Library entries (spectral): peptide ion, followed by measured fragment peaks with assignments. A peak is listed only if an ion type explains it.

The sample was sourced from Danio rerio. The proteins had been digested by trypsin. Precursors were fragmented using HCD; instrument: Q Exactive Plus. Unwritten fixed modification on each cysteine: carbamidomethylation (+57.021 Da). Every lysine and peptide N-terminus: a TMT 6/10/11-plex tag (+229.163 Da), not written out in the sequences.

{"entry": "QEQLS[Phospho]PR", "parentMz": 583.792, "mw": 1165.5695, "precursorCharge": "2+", "mz": [112.087,175.118,230.169,255.144,272.171,358.228,487.268,534.802,615.328,728.412,797.432], "intensity": [2,7,4,1,15,2,3,100,3,1,12], "label": ["imm R-NH3","y1","cleaved tag","y2-NH3","y2","b1","b2","p-H3PO4++","b3","b4","b5-H3PO4"]}
Confidence in the match: 99%